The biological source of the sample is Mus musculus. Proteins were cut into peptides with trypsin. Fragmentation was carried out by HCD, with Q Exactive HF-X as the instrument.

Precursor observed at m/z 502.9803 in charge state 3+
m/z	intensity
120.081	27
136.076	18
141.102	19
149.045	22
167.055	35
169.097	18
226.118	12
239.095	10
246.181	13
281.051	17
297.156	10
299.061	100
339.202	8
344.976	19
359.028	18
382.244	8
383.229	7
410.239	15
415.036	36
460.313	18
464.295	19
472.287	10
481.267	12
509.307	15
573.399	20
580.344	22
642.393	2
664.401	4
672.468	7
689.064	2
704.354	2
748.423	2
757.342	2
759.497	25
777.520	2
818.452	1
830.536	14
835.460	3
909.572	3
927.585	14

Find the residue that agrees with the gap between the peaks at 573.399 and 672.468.
Difference 99.069, in line with valine (V) (residue mass 99.068).

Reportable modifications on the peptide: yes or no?
None to report.

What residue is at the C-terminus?
Residue: lysine (K).

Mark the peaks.
246.181: y(2) | 460.313: y(4) | 573.399: y(5) | 672.468: y(6) | 759.497: y(7) | 830.536: y(8) | 927.585: y(9) | 464.295: y(9)²⁺ | 226.118: b(3) | 297.156: b(4) | 410.239: b(5) | 509.307: b(6) | 580.344: b(7) | 835.460: b(10) | 909.572: y(9)-H2O | 382.244: a(5) | 339.202: internal VAPA

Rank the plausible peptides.
GPAALVAPASVITIVK
Assignment confidence: very strong, 99%

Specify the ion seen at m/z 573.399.
Ion: y(5). m/z: 573.399. Corresponds to the last 5 residues (ITIVK), charge 1+.

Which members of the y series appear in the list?
y2, y4, y5, y6, y7, y8 and y9.

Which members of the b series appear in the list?
b3, b4, b5, b6, b7 and b10.

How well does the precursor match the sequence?
Using the theoretical m/z of 502.9800, one obtains an error of +0.6 ppm.